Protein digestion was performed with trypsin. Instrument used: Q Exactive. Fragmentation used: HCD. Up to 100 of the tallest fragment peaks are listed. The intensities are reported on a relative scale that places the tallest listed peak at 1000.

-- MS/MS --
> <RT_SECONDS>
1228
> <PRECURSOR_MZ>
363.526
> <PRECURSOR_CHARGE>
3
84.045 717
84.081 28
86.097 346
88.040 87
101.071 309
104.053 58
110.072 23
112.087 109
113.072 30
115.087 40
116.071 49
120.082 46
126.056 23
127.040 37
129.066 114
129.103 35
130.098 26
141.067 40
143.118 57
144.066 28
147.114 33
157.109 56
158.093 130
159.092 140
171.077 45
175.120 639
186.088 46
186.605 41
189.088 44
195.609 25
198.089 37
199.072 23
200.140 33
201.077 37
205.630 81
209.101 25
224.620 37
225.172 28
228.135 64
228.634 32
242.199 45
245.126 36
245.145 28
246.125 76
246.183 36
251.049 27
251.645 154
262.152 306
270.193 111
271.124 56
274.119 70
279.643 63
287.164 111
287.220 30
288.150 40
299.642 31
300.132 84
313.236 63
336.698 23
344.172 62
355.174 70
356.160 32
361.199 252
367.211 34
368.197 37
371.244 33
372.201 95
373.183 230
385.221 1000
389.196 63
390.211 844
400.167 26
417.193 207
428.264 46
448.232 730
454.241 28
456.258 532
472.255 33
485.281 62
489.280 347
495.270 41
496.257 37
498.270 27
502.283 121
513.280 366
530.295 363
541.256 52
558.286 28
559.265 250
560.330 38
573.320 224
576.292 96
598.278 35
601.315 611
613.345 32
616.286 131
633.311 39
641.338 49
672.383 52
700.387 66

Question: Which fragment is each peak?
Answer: 84.045 = Imm-Q-NH3 | 86.097 = Imm-L/I | 88.040 = Imm-D | 101.071 = Imm-Q | 112.087 = Imm-R-NH3 | 129.066 = int(AG) | 157.109 = y1-H2O+ | 158.093 = y1-NH3+ | 159.092 = Imm-W | 175.120 = y1+ | 186.088 = int(GQ) | 224.620 = y3++ | 228.634 = b4++ | 242.199 = a2+ | 246.125 = int(SW-CO) | 270.193 = b2+ | 274.119 = int(SW) | 279.643 = y4-H2O++ | 344.172 = y2-NH3+ | 361.199 = y2+ | 367.211 = b3-H2O+ | 368.197 = b3-NH3+ | 385.221 = b3+ | 428.264 = a4+ | 448.232 = y3+ | 456.258 = b4+ | 495.270 = b5-H2O+ | 496.257 = b5-NH3+ | 513.280 = b5+ | 558.286 = y4-H2O+ | 559.265 = y4-NH3+ | 576.292 = y4+ | 613.345 = a6+ | 616.286 = y5-NH3+ | 633.311 = y5+ | 641.338 = b6+

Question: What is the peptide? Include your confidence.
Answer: RLDAGQSWR
How sure: 0.99

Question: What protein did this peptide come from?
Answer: Osmotin-like protein OSM34 (OSM34, P50700, Arabidopsis thaliana), residues 46 to 54; the same sequence is also encoded elsewhere (other genes: 4).

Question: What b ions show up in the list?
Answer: b2, b3, b4, b5 and b6.

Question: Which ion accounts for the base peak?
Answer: The m/z 385.221 peak is b3+, meaning the first 3 residues (RLD), charge 1+.

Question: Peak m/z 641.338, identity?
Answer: For m/z 641.338, the assignment is b6+: the first 6 residues (RLDAGQ), charge 1+.